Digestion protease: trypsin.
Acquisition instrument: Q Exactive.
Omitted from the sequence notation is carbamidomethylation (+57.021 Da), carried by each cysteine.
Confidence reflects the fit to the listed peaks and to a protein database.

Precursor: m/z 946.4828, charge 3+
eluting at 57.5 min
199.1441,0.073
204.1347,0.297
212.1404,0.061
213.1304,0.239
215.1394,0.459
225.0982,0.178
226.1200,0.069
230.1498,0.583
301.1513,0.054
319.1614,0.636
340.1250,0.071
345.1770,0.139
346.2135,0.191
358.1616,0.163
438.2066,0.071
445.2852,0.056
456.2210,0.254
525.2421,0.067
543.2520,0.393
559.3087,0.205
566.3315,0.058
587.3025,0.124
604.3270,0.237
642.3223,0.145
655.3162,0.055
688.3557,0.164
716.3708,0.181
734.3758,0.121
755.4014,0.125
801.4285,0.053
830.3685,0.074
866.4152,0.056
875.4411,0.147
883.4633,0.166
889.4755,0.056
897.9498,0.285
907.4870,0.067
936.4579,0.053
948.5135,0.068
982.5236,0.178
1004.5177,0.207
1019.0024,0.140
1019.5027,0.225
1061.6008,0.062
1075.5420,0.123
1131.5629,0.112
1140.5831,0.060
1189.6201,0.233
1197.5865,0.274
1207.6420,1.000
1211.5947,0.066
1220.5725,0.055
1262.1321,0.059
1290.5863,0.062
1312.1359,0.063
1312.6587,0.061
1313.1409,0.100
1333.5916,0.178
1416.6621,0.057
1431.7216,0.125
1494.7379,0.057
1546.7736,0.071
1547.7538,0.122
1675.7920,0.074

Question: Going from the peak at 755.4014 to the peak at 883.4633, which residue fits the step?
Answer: The spacing comes out at 128.0619. That corresponds to glutamine (Q), residue mass 128.0586.

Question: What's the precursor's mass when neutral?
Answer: 2836.427 Da [(m/z − 1.00728) × 3].

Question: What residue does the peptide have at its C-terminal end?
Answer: Lysine [K].

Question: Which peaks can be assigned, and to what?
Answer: 1207.6420 -> y(11) | 319.1614 -> y(3) | 230.1498 -> TK internal | 215.1394 -> b(2) | 543.2520 -> y(5) | 204.1347 -> y(2) | 1197.5865 -> y(21) 2+ | 456.2210 -> y(4) | 604.3270 -> y(11) 2+ | 1189.6201 -> y(11)-H2O | 1019.5027 -> y(18) 2+ isotope | 559.3087 -> b(5) | 716.3708 -> y(13) 2+ | 225.0982 -> SH internal | 982.5236 -> y(9) | 883.4633 -> y(8) | 688.3557 -> b(6) | 358.1616 -> DEL internal | 642.3223 -> y(6) | 1019.0024 -> y(18) 2+ | 345.1770 -> TKD internal | 755.4014 -> y(7) | 1431.7216 -> y(13) | 1075.5420 -> y(19) 2+ | 1131.5629 -> y(20)-NH3 2+ | 1675.7920 -> y(15) | 340.1250 -> DSH internal | 438.2066 -> y(4)-H2O | 1546.7736 -> y(14) | 226.1200 -> PQ internal | 948.5135 -> b(8) | 525.2421 -> y(5)-H2O | 1312.1359 -> y(23) 2+ | 212.1404 -> TK-H2O internal | 566.3315 -> PQVQI internal | 301.1513 -> y(3)-H2O | 936.4579 -> y(17)-H2O 2+ | 801.4285 -> b(7)

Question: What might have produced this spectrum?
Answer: TITKDELFTIEDSHPQVQIVSHN(deam)GK
Assignment confidence: confident, 98%
Other contenders: none in contention

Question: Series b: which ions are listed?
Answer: b2, b5, b6, b7 and b8.

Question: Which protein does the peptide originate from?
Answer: Fascin (DPMN_023724, A0A9D4LMM8), residues 245 to 269.